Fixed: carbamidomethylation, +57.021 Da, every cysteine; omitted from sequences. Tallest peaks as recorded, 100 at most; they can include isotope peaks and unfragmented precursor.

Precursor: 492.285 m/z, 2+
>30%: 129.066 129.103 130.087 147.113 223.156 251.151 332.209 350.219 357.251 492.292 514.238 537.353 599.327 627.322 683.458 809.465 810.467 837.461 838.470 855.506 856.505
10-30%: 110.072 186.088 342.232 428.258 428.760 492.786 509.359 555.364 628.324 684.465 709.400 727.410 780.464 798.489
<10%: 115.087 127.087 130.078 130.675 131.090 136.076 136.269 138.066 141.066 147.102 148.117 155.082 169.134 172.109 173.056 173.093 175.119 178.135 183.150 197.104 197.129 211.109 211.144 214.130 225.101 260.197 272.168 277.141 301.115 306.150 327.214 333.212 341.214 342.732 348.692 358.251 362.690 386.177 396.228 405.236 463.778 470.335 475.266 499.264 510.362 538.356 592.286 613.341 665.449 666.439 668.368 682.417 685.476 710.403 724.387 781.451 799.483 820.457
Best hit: GAGN[+0.9840]GRLPLK
Reliability: secure, 99%
Cleavages seen: 8 of 9
Order not shown by the fragments: G5-R6
Marked peaks:
147.113,y1
837.461,b9
683.458,y6
130.087,y1-NH3
855.506,y8
809.465,a9
129.103,y1-H2O
129.066,b2
838.470,b9+i
810.467,a9+i
514.238,b6
856.505,y8+i
627.322,b7
599.327,a7
357.251,y3
684.465,y6+i
342.232,y6^2
798.489,y7
186.088,b3
428.258,y8^2
428.760,y8^2+i
628.324,b7+i
301.115,b4
183.150,int LP-CO
386.177,int GN[+0.9840]GR
327.214,int GRL
463.778,y9^2
211.144,int LP
214.130,int GR
260.197,y2
470.335,y4
358.251,y3+i
131.090,y1-NH3+i
342.732,y6^2+i
362.690,b8^2
148.117,y1+i
173.056,int GN[+0.9840]

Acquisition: The sample is from Homo sapiens. The digestion used trypsin. Ion dissociation was performed by HCD.